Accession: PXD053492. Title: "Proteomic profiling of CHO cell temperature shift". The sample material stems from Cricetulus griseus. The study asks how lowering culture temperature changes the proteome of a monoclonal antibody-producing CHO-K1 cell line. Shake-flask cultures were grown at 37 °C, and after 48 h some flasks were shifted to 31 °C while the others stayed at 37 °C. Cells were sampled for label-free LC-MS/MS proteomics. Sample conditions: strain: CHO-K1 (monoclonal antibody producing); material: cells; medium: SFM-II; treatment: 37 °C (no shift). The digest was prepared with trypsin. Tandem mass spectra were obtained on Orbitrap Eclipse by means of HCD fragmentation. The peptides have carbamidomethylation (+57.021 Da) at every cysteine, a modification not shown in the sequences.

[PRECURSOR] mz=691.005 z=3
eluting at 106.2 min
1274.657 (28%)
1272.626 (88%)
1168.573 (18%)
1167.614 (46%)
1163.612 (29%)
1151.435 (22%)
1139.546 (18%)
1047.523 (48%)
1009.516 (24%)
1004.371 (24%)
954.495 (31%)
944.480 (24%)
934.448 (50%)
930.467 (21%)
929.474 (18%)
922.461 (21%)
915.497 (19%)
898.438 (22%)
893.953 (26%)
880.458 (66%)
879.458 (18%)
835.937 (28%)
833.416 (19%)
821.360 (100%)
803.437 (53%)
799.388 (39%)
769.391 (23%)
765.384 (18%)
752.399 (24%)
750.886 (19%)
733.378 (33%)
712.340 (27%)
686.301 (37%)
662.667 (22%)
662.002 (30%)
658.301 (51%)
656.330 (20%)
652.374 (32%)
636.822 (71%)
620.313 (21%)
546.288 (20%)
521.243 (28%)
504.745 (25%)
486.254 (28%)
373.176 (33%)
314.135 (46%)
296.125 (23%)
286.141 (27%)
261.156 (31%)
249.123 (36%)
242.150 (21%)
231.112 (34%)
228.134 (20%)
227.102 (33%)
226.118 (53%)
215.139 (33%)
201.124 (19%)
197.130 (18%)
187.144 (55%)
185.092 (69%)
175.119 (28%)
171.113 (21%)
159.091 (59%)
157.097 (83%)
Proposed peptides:
1. SPESGLDLPQLLYHMENK | firm, 99%
Explained intensity: 48%; Bond coverage: 13 of 17; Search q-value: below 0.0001; Observed mass: 2069.993 Da; Residues the ladder does not order: G5-L6, P9-Q10, M15-E16, N17-K18
Fragment matches:
1274.657 (28%) (?)
1272.626 (88%) (y10)
1168.573 (18%) (?)
1167.614 (46%) (?)
1163.612 (29%) (?)
1151.435 (22%) (?)
1139.546 (18%) (?)
1047.523 (48%) (y8)
1009.516 (24%) (?)
1004.371 (24%) (?)
954.495 (31%) (?)
944.480 (24%) (?)
934.448 (50%) (y7)
930.467 (21%) (?)
929.474 (18%) (?)
922.461 (21%) (?)
915.497 (19%) (?)
898.438 (22%) (?)
893.953 (26%) (?)
880.458 (66%) (?)
879.458 (18%) (y15^2)
835.937 (28%) (y14^2)
833.416 (19%) (?)
821.360 (100%) (y6)
803.437 (53%) (?)
799.388 (39%) (b8)
769.391 (23%) (?)
765.384 (18%) (?)
752.399 (24%) (?)
750.886 (19%) (y12^2)
733.378 (33%) (?)
712.340 (27%) (?)
686.301 (37%) (b7)
662.667 (22%) (?)
662.002 (30%) (y17^3)
658.301 (51%) (y5)
656.330 (20%) (?)
652.374 (32%) (?)
636.822 (71%) (y10^2)
620.313 (21%) (?)
546.288 (20%) (?)
521.243 (28%) (y4)
504.745 (25%) (?)
486.254 (28%) (?)
373.176 (33%) (y3-NH3)
314.135 (46%) (b3)
296.125 (23%) (b3-H2O)
286.141 (27%) (a3)
261.156 (31%) (y2)
249.123 (36%) (?)
242.150 (21%) (int(QL))
231.112 (34%) (?)
228.134 (20%) (?)
227.102 (33%) (int(PE))
226.118 (53%) (int(PQ))
215.139 (33%) (?)
201.124 (19%) (?)
197.130 (18%) (?)
187.144 (55%) (?)
185.092 (69%) (b2)
175.119 (28%) (?)
171.113 (21%) (int(GL))
159.091 (59%) (?)
157.097 (83%) (a2)